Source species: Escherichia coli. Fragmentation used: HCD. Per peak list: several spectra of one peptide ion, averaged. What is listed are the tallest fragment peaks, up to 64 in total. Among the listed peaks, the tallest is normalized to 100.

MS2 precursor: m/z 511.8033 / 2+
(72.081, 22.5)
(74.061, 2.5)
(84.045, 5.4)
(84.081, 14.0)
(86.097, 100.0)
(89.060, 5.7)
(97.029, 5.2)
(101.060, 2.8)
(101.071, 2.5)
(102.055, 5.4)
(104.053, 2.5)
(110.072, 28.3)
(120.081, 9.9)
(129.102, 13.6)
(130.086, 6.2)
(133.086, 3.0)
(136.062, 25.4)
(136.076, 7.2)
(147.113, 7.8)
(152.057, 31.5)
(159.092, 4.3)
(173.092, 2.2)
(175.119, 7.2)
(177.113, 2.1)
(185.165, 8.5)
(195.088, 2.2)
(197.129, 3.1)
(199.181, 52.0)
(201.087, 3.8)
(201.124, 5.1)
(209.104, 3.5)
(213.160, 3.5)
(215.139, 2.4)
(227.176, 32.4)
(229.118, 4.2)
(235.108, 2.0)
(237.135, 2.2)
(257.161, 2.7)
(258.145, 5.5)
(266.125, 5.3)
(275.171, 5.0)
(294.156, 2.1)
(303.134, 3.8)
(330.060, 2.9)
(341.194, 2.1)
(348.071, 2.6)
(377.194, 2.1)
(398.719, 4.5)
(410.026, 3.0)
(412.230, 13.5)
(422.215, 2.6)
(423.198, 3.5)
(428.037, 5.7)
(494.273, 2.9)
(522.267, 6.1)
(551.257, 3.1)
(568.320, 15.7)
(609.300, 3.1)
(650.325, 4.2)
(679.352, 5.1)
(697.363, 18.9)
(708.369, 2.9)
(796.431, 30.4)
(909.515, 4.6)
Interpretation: LLVEGVHQK [confident]
Theoretical neutral mass: 1021.5920 Da
Matched intensity: 72%
Taxon: Escherichia coli
Residues the ladder does not order: G5-V6
Assignments: 147.113 y1+, 275.171 y2+, 412.230 y3+, 568.320 y5+, 697.363 y6+, 796.431 y7+, 398.719 y7++, 909.515 y8+, 227.176 b2+, 129.102 y1-H2O+, 130.086 y1-NH3+, 257.161 y2-H2O+, 258.145 y2-NH3+, 494.273 y4-NH3+, 679.352 y6-H2O+, 199.181 a2+, 185.165 int LV-CO, 201.124 int VE-CO, 213.160 int LV, 229.118 int VE, 237.135 int VH, 266.125 int HQ, 294.156 int GVH, 422.215 int GVHQ, 423.198 int EGVH, 72.081 Imm-V, 84.045 Imm-E-H2O, 84.081 Imm-K-NH3, 86.097 Imm-L/I, 101.071 Imm-Q, 102.055 Imm-E, 110.072 Imm-H